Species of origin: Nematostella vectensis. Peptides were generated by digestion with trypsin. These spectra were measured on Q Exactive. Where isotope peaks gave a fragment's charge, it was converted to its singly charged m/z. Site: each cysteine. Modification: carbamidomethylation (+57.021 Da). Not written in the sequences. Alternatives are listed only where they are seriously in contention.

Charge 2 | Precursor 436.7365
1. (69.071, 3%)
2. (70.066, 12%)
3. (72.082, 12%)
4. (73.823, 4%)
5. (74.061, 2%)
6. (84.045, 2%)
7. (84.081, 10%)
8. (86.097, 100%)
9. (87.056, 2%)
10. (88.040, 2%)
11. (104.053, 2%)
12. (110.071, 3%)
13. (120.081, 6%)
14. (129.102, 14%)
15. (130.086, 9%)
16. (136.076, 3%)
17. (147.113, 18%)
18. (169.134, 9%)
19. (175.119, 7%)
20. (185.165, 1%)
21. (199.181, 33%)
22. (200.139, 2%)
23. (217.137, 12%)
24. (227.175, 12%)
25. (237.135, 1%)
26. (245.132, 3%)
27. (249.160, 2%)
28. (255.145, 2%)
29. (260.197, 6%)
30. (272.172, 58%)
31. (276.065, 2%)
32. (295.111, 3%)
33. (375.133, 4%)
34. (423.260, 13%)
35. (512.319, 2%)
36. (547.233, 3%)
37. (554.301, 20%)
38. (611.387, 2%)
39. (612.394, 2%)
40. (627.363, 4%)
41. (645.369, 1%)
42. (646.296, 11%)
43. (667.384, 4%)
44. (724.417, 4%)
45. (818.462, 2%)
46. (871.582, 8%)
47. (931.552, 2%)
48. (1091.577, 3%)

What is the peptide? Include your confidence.
LIVCDPR
Estimated confidence: 0.85
Close rivals: -

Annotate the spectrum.
immonium L/I 86.097
y2 272.172
a2 199.181
immonium P 70.066
b2 227.175
immonium V 72.082
y5 646.296
y1 175.119
int VCD 375.133
y4 547.233
int CD 276.065
immonium D 88.040
y2-NH3 255.145

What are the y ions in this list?
y1, y2, y4 and y5.

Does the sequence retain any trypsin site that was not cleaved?
No missed sites.

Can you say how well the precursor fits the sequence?
m/z calculated: 436.7366. Resulting error: -0.1 ppm.